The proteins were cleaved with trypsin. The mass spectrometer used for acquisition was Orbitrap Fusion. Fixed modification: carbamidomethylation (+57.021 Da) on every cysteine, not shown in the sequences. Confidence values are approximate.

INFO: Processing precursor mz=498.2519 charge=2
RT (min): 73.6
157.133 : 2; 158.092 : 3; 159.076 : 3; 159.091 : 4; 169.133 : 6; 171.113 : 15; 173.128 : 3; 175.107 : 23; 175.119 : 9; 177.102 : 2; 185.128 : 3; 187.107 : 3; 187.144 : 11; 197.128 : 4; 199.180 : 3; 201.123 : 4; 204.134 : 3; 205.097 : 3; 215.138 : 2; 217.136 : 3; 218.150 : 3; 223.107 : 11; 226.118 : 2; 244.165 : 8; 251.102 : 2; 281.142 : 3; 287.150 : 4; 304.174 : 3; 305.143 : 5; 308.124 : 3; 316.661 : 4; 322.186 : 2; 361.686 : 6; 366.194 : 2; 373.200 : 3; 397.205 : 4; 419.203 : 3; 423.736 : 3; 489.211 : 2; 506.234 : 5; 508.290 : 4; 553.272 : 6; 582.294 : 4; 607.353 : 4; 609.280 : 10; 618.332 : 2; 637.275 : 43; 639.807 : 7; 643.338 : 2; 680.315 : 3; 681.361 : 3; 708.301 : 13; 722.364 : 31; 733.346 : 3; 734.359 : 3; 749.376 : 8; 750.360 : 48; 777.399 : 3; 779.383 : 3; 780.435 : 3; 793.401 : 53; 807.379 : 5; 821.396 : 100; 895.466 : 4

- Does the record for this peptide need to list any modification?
  The answer is no.

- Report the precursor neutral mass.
  Using (m/z − 1.00728) × 2, the mass is 994.489 Da.

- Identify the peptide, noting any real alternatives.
  FRDSMIAVG 99%

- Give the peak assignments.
    821.40 b7
  793.40 a7
  750.36 b6
  637.28 b5
  722.36 a6
  175.11 y2
  171.11 int AV
  609.28 a5
  506.23 b4
  287.15 b2-NH3
  419.20 b3
  185.13 int IA
  304.17 b2
  489.21 b4-NH3
  157.13 int IA-CO

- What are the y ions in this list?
  y2.

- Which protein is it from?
  Bacterial transferase family protein (SPO1946, Q5LS24, Ruegeria pomeroyi), residues 166 to 174.

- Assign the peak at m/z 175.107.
  Ion: y2. m/z: 175.107. Corresponds to the last 2 residues (VG), charge 1+.